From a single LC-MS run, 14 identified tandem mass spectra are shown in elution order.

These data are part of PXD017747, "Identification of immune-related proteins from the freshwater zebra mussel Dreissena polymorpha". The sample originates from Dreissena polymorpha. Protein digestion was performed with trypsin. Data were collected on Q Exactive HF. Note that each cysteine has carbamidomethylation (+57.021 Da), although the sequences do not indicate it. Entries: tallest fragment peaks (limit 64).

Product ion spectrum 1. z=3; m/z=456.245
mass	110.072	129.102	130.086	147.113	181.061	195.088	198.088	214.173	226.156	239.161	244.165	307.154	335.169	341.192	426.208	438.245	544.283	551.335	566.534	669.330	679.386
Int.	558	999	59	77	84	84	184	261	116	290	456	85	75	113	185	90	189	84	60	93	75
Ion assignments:
110.072 → imm(H)
129.102 → y1-H2O
130.086 → y1-NH3
147.113 → y1
226.156 → y2-H2O
244.165 → y2
307.154 → b6-H2O²⁺
438.245 → y4
544.283 → b5
679.386 → y7
Top candidate: RVSSNSGGALGHPK (strong)

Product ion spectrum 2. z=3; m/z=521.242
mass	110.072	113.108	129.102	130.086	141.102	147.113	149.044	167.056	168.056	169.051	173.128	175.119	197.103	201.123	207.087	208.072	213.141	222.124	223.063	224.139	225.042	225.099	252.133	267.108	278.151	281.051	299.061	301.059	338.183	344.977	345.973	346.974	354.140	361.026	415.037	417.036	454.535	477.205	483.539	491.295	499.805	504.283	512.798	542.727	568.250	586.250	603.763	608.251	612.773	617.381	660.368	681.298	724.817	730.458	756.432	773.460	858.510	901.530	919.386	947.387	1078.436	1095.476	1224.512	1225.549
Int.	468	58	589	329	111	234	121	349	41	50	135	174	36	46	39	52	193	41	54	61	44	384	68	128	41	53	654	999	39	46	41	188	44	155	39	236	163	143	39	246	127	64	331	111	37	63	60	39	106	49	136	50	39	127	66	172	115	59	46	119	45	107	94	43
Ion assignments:
110.072 → imm(H)
129.102 → y1-H2O
130.086 → y1-NH3
147.113 → y1
173.128 → a2
201.123 → b2
225.099 → y4-NH3²⁺
278.151 → y2
338.183 → b3
354.140 → internal-SHE
454.535 → y11³⁺
568.250 → b10-H2O²⁺
603.763 → y10-H2O²⁺
612.773 → y10²⁺
681.298 → y11²⁺
724.817 → y12²⁺
1095.476 → y9
1224.512 → y10
Top candidate: ISHETNEREGMMK (very strong)

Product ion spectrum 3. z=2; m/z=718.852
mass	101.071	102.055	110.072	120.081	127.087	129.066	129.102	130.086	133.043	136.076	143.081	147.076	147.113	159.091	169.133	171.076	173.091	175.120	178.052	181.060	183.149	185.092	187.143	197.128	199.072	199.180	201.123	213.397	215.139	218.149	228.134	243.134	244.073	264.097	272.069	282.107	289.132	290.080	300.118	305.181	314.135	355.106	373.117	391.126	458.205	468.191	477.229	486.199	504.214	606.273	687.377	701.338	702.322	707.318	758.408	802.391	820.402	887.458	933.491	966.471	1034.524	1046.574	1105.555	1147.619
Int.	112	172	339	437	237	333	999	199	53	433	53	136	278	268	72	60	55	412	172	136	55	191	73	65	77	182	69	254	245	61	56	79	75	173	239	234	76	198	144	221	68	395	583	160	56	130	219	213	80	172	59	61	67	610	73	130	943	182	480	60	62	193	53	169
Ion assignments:
102.055 → a1
129.102 → y1-H2O
130.086 → y1-NH3
133.043 → imm(C(cam))
147.113 → y1
187.143 → internal-TL-CO
197.128 → internal-TL-H2O
201.123 → y2-NH3
215.139 → internal-TL
218.149 → y2
272.069 → b2-H2O
290.080 → b2
305.181 → y3
373.117 → b3-H2O
391.126 → b3
477.229 → y5
486.199 → b4-H2O
504.214 → b4
606.273 → y6
707.318 → y7
802.391 → y8-H2O
820.402 → y8
933.491 → y9
1046.574 → y10
1147.619 → y11
Top candidate: ECTLILTEGDSAK (very strong)

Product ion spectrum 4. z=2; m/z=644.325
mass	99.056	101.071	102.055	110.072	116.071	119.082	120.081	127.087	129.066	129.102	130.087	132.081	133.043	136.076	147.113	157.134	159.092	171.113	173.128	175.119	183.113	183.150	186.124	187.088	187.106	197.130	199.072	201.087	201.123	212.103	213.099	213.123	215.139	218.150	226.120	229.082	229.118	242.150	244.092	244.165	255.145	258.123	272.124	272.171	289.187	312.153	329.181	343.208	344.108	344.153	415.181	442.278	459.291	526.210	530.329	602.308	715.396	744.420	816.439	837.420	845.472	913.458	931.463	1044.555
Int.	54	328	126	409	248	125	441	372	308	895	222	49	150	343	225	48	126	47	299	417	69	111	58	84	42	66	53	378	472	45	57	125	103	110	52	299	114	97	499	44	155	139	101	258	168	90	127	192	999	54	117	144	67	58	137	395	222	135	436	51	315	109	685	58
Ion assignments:
101.071 → a2
129.066 → b2
133.043 → imm(C(cam))
175.119 → y1
244.092 → b3
255.145 → y2-NH3
272.171 → y2
343.208 → y3
415.181 → internal-ADID
442.278 → y4
602.308 → y5
715.396 → y6
816.439 → y7
913.458 → y8-H2O
931.463 → y8
1044.555 → y9
Top candidate: GADIDTLCVAPR (very strong)

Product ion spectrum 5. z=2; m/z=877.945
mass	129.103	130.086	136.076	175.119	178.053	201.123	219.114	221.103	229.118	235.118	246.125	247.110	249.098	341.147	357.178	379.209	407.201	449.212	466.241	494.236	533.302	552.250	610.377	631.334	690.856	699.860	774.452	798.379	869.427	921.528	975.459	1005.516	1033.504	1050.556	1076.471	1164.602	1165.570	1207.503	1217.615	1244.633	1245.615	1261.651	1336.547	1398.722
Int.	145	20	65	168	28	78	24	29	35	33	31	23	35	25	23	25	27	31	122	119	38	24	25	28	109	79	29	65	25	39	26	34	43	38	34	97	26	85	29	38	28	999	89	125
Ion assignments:
175.119 → y1
201.123 → a2
229.118 → b2
235.118 → internal-HP
341.147 → internal-PNE
357.178 → b3
379.209 → y7-NH3²⁺
466.241 → a4
494.236 → b4
533.302 → y5
631.334 → y11²⁺
690.856 → y12-H2O²⁺
699.860 → y12²⁺
774.452 → y7
869.427 → precursor-NH3²⁺
921.528 → y8
1050.556 → y9
1164.602 → y10
1244.633 → y11-NH3
1261.651 → y11
1398.722 → y12
Top candidate: DLQHPNEFIQGSTLR (very strong)

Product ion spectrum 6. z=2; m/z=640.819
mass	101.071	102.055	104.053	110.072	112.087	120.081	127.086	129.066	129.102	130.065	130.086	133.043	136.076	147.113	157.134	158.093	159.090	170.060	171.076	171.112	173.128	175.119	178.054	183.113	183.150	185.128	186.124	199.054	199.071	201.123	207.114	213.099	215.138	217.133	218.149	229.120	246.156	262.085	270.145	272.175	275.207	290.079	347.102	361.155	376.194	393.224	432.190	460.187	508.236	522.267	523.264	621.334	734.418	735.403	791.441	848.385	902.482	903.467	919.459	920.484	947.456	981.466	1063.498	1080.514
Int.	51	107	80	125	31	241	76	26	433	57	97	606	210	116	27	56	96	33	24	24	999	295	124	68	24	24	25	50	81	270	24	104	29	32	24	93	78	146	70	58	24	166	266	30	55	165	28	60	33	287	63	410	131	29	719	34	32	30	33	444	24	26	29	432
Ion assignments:
102.055 → imm(E)
112.087 → imm(R-NH3)
120.081 → imm(F)
133.043 → imm(C(cam))
158.093 → y1-NH3
171.112 → internal-GL
173.128 → a2
175.119 → y1
183.113 → b2-H2O
201.123 → b2
229.120 → internal-VE
246.156 → y2
262.085 → internal-CE-CO
290.079 → internal-CE
347.102 → internal-CEG
361.155 → b3
376.194 → y3-NH3
393.224 → y3
460.187 → internal-LCEG
522.267 → y4
621.334 → y5
734.418 → y6
791.441 → y7
920.484 → y8
1080.514 → y9
Top candidate: SLCEGLVEFAR (very strong)

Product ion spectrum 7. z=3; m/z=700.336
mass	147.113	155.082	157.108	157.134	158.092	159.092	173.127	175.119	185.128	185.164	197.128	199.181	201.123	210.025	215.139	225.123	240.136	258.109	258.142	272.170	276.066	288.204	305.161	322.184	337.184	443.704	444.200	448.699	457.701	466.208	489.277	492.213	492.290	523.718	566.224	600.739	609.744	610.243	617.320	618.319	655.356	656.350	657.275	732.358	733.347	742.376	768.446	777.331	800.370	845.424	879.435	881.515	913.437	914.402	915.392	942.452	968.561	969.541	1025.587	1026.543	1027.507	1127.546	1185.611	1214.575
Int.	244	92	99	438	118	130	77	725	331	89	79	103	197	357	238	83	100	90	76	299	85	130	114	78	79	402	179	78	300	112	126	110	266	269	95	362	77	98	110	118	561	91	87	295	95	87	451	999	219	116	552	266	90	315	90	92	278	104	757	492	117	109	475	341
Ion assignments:
157.108 → y1-H2O
158.092 → y1-NH3
173.127 → internal-SL-CO
175.119 → y1
201.123 → internal-SL
276.066 → internal-CD
305.161 → y2-NH3
322.184 → y2
448.699 → b7-H2O²⁺
457.701 → b7²⁺
492.290 → y4
566.224 → b9²⁺
600.739 → b10-H2O²⁺
609.744 → b10²⁺
610.243 → b10²⁺ isotope
655.356 → y5
657.275 → b11-H2O²⁺
768.446 → y6
777.331 → b6
881.515 → y7
914.402 → b7
968.561 → y8
1025.587 → y9
1185.611 → y10
Top candidate: RPTFCDHCGSLLYGLFR (very strong)

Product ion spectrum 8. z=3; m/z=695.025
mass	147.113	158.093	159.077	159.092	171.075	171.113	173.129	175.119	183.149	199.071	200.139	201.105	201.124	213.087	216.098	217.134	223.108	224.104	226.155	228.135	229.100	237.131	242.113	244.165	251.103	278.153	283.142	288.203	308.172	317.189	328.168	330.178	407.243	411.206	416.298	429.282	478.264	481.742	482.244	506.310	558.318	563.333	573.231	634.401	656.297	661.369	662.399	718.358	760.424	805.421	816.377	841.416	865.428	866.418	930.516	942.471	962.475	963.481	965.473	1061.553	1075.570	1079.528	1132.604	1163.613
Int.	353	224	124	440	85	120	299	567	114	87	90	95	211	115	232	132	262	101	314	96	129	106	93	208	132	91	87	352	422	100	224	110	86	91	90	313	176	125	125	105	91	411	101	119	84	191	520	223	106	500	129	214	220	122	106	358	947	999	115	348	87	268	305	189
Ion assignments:
147.113 → y1
237.131 → b2
278.153 → y2
308.172 → b3
328.168 → internal-PMV
407.243 → b4
478.264 → y4
506.310 → b5
563.333 → b6
634.401 → a7
662.399 → b7
805.421 → y7
1163.613 → b12
Top candidate: VHAVVGVLGDDTDPMVTVMK (very strong)
Another precursor seems to contribute: QETYSYFSLPFCEGPKK (3+, m/z 694.33): y4 429.282, y6 718.358, y7 865.428, y8 962.475

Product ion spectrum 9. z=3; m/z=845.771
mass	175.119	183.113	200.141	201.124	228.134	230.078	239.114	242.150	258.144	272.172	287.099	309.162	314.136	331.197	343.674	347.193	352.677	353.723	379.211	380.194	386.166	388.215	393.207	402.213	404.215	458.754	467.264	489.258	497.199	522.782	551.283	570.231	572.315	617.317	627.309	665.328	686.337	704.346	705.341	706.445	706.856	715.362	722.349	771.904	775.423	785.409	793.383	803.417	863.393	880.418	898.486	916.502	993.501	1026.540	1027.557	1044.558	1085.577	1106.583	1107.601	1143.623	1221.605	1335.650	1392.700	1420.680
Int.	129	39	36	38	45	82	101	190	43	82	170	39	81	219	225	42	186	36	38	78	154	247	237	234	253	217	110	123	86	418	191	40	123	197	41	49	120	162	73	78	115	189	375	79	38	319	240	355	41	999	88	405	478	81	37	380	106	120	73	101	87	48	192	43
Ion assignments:
183.113 → internal-IS-H2O
200.141 → internal-QV-CO
201.124 → internal-IS
228.134 → internal-QV
230.078 → internal-ND
239.114 → b2
242.150 → internal-LQ
258.144 → y2-H2O
287.099 → internal-GND
309.162 → b5²⁺
343.674 → b6-H2O²⁺
347.193 → y3
352.677 → b6²⁺
379.211 → internal-HLQ
386.166 → internal-VGND
393.207 → b7-H2O²⁺
402.213 → b7²⁺
404.215 → y4
458.754 → b8²⁺
489.258 → b4
522.782 → b9²⁺
551.283 → y5
572.315 → b10²⁺
617.317 → b5
665.328 → y6
686.337 → b6-H2O
704.346 → b6
706.856 → b13-NH3²⁺
715.362 → b13²⁺
722.349 → y7
771.904 → b14²⁺
775.423 → a7
785.409 → b7-H2O
793.383 → y8
803.417 → b7
863.393 → y9-NH3
880.418 → y9
898.486 → b8-H2O
916.502 → b8
993.501 → y10
1026.540 → b9-H2O
1044.558 → b9
1106.583 → y11
1143.623 → b10
1221.605 → y12
1335.650 → y13
Top candidate: HTHLQSVLQVGNDLISAGNFGAEK (very strong)

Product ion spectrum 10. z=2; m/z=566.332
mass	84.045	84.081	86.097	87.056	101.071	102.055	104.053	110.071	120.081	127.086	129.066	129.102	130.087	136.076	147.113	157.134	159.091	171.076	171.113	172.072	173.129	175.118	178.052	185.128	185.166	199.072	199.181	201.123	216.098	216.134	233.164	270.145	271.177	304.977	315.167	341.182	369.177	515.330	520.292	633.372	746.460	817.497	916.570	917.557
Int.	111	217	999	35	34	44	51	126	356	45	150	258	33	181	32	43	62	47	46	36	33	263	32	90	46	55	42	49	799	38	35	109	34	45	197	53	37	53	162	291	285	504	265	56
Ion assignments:
86.097 → imm(L/I)
87.056 → imm(N)
104.053 → imm(M)
157.134 → internal-AL-CO
171.113 → internal-VA
175.118 → y1
185.128 → internal-AL
199.072 → b2-NH3
216.098 → b2
271.177 → y2-NH3
315.167 → b3
369.177 → b4-NH3
520.292 → y4
633.372 → y5
746.460 → y6
817.497 → y7
916.570 → y8
Top candidate: TNVALLTMLR (very strong)

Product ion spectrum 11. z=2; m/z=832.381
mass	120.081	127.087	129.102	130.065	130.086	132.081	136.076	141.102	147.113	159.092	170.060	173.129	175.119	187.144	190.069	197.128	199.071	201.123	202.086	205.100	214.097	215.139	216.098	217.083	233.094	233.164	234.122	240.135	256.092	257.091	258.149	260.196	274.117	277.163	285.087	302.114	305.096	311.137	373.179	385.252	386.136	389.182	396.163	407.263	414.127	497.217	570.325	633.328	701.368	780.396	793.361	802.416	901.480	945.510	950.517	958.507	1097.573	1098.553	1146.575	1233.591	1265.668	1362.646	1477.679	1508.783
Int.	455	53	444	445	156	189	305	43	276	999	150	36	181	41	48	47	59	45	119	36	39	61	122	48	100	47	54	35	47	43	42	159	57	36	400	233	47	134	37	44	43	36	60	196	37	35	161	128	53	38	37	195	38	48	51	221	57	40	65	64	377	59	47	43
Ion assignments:
120.081 → imm(F)
129.102 → y1-H2O
130.086 → y1-NH3
136.076 → imm(Y)
147.113 → y1
159.092 → imm(W)
173.129 → internal-VT-CO
199.071 → internal-ES-H2O
201.123 → internal-VT
205.100 → internal-TM-CO
217.083 → internal-ES
233.094 → internal-TM
260.196 → y2
274.117 → a2
302.114 → b2
311.137 → internal-YF
389.182 → internal-MGVT
407.263 → y3
570.325 → y4
701.368 → y5
802.416 → y6
901.480 → y7
958.507 → y8
1146.575 → y10
1233.591 → y11
1362.646 → y12
1477.679 → y13
Top candidate: WDESGMGVTMYFIK (very strong)

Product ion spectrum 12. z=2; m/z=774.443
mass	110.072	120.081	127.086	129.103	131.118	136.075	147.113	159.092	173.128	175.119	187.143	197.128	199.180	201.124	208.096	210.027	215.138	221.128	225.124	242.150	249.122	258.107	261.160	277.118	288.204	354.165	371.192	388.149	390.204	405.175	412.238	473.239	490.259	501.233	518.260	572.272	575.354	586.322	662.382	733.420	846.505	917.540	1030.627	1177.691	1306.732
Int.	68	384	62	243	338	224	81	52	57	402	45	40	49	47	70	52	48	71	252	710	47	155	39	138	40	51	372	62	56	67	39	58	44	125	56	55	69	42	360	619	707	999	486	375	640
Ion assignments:
120.081 → imm(F)
173.128 → internal-SL-CO
175.119 → y1
201.124 → internal-SL
225.124 → b2-NH3
242.150 → b2
249.122 → internal-EF-CO
258.107 → internal-QE
261.160 → internal-FL
277.118 → internal-EF
288.204 → y2
354.165 → b3-NH3
371.192 → b3
390.204 → internal-EFL
405.175 → internal-QEF
501.233 → b4-NH3
518.260 → b4
575.354 → y5
662.382 → y6
733.420 → y7
846.505 → y8
917.540 → y9
1030.627 → y10
1177.691 → y11
1306.732 → y12
Top candidate: LQEFLALASSSLLR (very strong)

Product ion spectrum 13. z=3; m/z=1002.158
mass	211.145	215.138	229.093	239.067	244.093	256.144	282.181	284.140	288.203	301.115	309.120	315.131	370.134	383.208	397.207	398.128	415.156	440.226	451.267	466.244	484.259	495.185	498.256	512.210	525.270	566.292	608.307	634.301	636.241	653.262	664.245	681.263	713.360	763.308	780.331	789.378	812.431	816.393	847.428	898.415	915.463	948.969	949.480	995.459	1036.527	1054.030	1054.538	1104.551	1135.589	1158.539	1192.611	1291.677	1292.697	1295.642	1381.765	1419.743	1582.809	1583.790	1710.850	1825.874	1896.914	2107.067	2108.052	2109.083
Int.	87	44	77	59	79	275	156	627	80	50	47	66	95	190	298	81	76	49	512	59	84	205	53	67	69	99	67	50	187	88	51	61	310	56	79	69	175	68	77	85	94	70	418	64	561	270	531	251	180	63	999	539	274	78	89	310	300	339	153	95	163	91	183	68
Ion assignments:
211.145 → internal-PI
229.093 → internal-NN
244.093 → internal-EN
256.144 → internal-PW-CO
282.181 → internal-PIA
284.140 → internal-PW
288.203 → y2
301.115 → b3
315.131 → internal-ADQ
383.208 → internal-PWV
397.207 → internal-PIAD
398.128 → b4-NH3
415.156 → b4
451.267 → y3
466.244 → y7-H2O²⁺
484.259 → internal-PWVT
495.185 → b5-NH3
512.210 → b5
525.270 → internal-PIADQ
566.292 → y4
681.263 → b6-NH3
713.360 → y5
780.331 → b7-NH3
812.431 → y6
847.428 → y14-NH3²⁺
898.415 → b8
948.969 → y16²⁺
949.480 → y7
995.459 → b9
1036.527 → y8
1054.030 → y18²⁺
1054.538 → y18²⁺ isotope
1104.551 → y19²⁺
1135.589 → y9
1192.611 → y10
1291.677 → y11
1295.642 → y22²⁺
1419.743 → y12
1582.809 → y13
1710.850 → y14
1825.874 → y15
1896.914 → y16
2107.067 → y18
Top candidate: GENNPWVTPIADQYQVGVSHVFDYIR (very strong)

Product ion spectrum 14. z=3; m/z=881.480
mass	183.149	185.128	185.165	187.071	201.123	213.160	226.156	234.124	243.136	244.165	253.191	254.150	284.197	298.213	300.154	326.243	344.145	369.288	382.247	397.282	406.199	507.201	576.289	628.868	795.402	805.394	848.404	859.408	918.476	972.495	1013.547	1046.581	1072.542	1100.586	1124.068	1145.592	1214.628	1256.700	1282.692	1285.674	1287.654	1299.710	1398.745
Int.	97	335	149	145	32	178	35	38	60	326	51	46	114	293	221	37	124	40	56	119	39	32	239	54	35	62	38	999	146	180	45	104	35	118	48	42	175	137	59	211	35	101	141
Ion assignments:
185.128 → b2
185.165 → internal-IV-CO
187.071 → internal-AD
213.160 → internal-IV
243.136 → internal-LE
284.197 → internal-AIV
298.213 → b3
326.243 → internal-IVL
344.145 → internal-VED
369.288 → a4
397.282 → b4
406.199 → internal-LEY
576.289 → y5
859.408 → y8
972.495 → y9
1100.586 → y10
1145.592 → b10
1214.628 → y11
1285.674 → y12
1398.745 → y13
Top candidate: LAIVLEYVEDVLANKIPADNVMGR (strong)